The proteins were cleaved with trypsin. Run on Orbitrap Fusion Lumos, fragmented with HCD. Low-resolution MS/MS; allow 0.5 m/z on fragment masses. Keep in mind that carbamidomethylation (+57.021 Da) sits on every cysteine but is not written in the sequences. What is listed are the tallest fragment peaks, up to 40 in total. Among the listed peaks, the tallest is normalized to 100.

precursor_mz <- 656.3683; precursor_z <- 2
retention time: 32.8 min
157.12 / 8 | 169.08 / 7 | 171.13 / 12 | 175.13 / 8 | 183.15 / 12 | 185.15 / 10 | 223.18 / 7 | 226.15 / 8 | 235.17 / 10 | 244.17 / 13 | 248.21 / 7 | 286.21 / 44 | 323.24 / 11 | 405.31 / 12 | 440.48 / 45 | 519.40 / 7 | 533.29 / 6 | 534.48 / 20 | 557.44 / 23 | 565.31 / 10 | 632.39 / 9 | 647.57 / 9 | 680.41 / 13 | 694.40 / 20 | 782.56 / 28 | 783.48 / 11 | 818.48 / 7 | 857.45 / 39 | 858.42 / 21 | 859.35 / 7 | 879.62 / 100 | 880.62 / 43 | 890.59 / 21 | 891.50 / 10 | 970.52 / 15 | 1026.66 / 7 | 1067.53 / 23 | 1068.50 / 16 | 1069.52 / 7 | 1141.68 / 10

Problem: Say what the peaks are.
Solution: y8 at 879.62 | y8²⁺ at 440.48 | b3 at 286.21 | y8 M+1 at 880.62 | y7 at 782.56 | y5 at 557.44 | a4 at 405.31 | b2 at 171.13 | y7 M+1 at 783.48 | y10 at 1141.68 | precursor-H2O²⁺ at 647.57 | y2 at 248.21 | y9 at 1026.66

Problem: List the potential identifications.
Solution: VADFPPQPVITK
Match probability: 0.99